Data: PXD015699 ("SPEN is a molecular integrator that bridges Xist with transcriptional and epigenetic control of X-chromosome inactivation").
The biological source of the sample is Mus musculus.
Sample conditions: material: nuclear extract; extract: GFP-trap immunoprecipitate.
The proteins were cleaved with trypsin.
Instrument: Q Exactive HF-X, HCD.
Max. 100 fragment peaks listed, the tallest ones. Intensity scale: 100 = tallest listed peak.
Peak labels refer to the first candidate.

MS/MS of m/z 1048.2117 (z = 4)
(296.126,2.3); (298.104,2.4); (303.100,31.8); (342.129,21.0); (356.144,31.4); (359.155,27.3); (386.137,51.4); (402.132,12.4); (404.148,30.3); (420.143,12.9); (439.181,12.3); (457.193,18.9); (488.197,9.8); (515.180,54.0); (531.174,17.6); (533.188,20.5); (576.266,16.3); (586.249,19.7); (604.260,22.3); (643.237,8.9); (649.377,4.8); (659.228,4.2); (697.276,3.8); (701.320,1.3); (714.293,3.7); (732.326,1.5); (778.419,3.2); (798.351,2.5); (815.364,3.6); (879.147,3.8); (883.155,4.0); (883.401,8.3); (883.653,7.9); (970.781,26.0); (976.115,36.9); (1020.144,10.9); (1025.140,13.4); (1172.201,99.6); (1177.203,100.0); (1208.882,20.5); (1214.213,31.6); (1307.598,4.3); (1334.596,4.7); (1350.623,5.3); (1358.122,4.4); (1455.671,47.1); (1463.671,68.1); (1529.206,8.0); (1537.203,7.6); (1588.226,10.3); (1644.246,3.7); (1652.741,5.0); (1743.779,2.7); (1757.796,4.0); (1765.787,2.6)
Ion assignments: 649.377 [y5] | 778.419 [y6] | 798.351 [y13^2] | 1307.598 [y22^2] | 1358.122 [y23^2] | 1463.671 [y25^2] | 976.115 [y25^3] | 1537.203 [y26^2] | 1025.140 [y26^3] | 1177.203 [y30^3] | 303.100 [b2] | 404.148 [b3] | 533.188 [b4] | 386.137 [b3-H2O] | 515.180 [b4-H2O] | 643.237 [b5-H2O] | 356.144 [int(PEE)] | 359.155 [int(TEQ)] | 457.193 [int(PEET)] | 488.197 [int(ETEQ)] | 604.260 [int(PEETF)]
Proposed peptide: (ac)-METEQPEETFPNTETNGEFGKRPAEDM(ox)EEEQAFKR
Est. probability: 90%
Other contenders: n/a
Modified residues: acetylation on the N-terminus and oxidation on M27; Elemental formula: C176H265N47O68S2; Intensity explained: 56%; Cleavages seen: 11 of 34; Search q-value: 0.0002; Residues whose order the peaks leave open: M1-E2, P6-T9, P11-N12, E14-R22, P23-E29, Q31-R35